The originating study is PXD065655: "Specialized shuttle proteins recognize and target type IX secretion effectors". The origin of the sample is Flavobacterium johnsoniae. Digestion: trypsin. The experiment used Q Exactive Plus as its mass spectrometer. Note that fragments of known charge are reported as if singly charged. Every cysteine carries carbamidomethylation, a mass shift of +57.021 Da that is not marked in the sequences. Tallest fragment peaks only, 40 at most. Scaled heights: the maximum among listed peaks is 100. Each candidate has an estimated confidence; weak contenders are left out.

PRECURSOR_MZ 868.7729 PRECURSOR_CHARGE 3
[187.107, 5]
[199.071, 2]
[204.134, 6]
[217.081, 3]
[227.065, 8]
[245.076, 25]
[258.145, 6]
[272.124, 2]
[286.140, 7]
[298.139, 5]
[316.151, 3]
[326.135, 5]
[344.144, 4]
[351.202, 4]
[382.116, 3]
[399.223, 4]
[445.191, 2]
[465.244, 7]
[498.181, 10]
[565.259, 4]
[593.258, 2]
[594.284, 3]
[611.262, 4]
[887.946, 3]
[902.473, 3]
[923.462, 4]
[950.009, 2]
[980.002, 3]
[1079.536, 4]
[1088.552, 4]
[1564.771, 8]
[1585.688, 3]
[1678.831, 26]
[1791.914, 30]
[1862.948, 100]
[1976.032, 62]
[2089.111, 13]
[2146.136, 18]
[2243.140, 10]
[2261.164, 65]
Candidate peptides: {"EDVN[Deamidated]GLIALNNTNRPQLFENFGK": "high, 98%"}
Formula: C114H178N32O38 | Precursor mass error: -0.4 ppm | Share of listed intensity explained: 91% | Cleavages seen: 13 of 22 | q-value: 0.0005 | From protein: Alpha/beta hydrolase fold protein (Fjoh_3736, A5FDH2) | Residues: 176-198
Fragment annotation: 204.13 is y2 | 351.20 is y3 | 465.24 is y4 | 594.28 is y5 | 1564.77 is y13 | 1678.83 is y14 | 1791.91 is y15 | 1862.95 is y16 | 1976.03 is y17 | 2089.11 is y18 | 2146.14 is y19 | 2261.16 is y20 | 245.08 is b2 | 344.14 is b3 | 187.11 is y2-NH3 | 887.95 is y15-NH3++ | 980.00 is y17-NH3++ | 2243.14 is y20-H2O | 227.07 is b2-H2O | 326.14 is b3-H2O | 498.18 is b5-H2O | 611.26 is b6-H2O | 217.08 is a2 | 316.15 is a3 | 272.12 is internal-VN[Deamidated]G | 286.14 is internal-N[Deamidated]GL | 399.22 is internal-N[Deamidated]GLI